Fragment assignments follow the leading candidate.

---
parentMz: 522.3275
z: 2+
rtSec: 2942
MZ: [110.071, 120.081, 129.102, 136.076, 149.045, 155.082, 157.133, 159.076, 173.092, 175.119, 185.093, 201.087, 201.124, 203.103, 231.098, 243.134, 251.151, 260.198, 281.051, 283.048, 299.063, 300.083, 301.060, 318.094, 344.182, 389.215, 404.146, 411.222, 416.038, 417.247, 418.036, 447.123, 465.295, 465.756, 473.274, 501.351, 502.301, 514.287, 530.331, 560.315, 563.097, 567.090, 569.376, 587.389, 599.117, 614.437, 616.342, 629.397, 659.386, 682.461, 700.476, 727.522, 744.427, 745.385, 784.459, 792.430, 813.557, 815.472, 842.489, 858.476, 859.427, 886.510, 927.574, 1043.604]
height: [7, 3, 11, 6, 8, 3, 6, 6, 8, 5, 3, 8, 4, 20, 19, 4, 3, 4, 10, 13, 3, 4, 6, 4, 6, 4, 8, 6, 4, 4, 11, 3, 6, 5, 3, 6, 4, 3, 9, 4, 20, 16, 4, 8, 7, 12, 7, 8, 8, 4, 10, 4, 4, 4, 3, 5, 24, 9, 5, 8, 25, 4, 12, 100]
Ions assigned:
y2 +KL	260.198
y5 +QKA	587.389
y6 +I	700.476
y7 +L	813.557
b2 +TE	231.098
b3 +L	344.182
b7	784.459
a2	203.103
Plausible peptides:
1. TELIQKAKL (0.99)
Elemental formula: C47H86N12O14
Calculated mass: 1042.6386 Da
Mass error: +1.7 ppm
Bonds covered: 4 of 8
Species: Homo sapiens
Measured neutral mass: 1042.640 Da
Order taken from the database: T1-E2, Q5-A7, K8-L9
Likely co-fragmented peptide: DANDVILER [z=2] - y1 175.119, y3 417.247, y4 530.331, y5 629.397, y6 744.427

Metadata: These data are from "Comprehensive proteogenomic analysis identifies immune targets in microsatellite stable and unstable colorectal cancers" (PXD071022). The sample was sourced from Homo sapiens. The sample: material: primary tumor tissue (colon); clinical group: colorectal adenocarcinoma; extract: HLA class I peptides (W6/32 immunoprecipitation). Digestion enzyme: none used. Measured on Orbitrap Ascend.